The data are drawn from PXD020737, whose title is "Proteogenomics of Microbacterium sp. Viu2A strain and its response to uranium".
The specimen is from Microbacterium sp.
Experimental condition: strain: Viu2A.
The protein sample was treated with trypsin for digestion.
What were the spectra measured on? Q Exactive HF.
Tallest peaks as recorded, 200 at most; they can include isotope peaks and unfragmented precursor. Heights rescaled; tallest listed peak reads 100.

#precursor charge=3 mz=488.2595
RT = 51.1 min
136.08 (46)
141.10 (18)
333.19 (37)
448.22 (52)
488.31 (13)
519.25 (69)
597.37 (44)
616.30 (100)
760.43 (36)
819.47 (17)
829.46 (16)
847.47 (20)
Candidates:
- LVRLDYSPADASR - secure
Modified residues: none | Molecular formula: C63H103N19O21 | Explained intensity: 93% | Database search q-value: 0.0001 | Neutral mass: 1461.757 Da | Stretches of unproven order: L1-D5, A11-R13
Peak assignments: Y immonium = 136.08, y3 = 333.19, y4 = 448.22, y5 = 519.25, b5 = 597.37, y6 = 616.30, b6 = 760.43, a7 = 819.47, b7-H2O = 829.46, b7 = 847.47